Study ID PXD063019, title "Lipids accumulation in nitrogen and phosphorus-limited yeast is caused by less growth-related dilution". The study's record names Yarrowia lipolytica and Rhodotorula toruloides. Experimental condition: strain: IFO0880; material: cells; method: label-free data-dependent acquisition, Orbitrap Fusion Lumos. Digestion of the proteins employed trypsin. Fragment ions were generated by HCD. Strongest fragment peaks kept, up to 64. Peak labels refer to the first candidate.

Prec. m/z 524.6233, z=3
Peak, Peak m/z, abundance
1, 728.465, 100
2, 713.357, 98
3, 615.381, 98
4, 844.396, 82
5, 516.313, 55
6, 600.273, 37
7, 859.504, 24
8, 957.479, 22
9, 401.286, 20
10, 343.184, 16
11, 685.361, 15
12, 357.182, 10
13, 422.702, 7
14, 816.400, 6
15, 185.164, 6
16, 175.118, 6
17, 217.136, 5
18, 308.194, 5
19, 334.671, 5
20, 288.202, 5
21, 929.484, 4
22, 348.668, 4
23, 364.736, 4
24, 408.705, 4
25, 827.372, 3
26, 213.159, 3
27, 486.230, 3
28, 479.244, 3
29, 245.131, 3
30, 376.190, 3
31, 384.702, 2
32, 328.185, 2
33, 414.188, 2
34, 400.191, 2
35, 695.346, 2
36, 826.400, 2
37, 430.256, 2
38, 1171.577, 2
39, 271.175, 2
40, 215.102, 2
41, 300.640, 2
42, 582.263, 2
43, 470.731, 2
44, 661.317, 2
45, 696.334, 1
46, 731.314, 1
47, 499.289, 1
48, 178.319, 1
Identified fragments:
y1 +R	175.118
y2 +I	288.202
y3 +L	401.286
y4 +D	516.313
y5 +V	615.381
y5++	308.194
y6 +I	728.465
y6++	364.736
y7 +M	859.504
y7++	430.256
b4	486.230
b5 +N	600.273
b5++	300.640
b6 +L	713.357
b7 +M	844.396
b7++	422.702
b8 +I	957.479
b8++	479.244
b10 +VD	1171.577
y2-NH3	271.175
y4-NH3	499.289
b5-H2O	582.263
b6-H2O	695.346
b6-NH3	696.334
b6-NH3++	348.668
b7-NH3	827.372
b7-NH3++	414.188
b8-NH3++	470.731
a6	685.361
a7	816.400
a8	929.484
IV-CO internal	185.164
IV internal	213.159
VD internal	215.102
LM-CO internal	217.136
LM internal	245.131
IVD internal	328.185
Top candidate: ERAENLMIVDLIR (99%)
Mods: none | Formula: C67H118N20O21S | Share of listed intensity explained: 93% | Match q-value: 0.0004 | Order taken from the database: E1-E4